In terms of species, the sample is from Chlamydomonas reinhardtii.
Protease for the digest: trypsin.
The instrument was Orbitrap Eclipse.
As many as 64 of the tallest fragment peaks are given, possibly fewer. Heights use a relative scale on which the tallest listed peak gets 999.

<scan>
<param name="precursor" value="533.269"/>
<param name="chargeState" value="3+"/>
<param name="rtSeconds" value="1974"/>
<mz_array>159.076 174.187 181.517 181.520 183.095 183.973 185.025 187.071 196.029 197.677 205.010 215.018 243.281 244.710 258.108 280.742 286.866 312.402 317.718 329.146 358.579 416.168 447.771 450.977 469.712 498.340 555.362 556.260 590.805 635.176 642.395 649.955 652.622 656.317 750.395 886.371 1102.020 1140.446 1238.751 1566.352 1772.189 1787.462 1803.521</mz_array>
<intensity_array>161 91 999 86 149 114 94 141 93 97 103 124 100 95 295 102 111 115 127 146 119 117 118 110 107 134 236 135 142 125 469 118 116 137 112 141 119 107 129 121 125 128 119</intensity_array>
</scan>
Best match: DAAAAAGEGNGASGPLLR
Match probability: 0.90
Formula: C65H108N22O25 | Explained intensity: 26% | Organism: Chlamydomonas reinhardtii
Fragment ions: a2 (159.076) | b2 (187.071) | b3 (258.108) | b4 (329.146) | y4 (498.340) | y5 (555.362) | y13-H2O²⁺ (590.805) | y6 (642.395)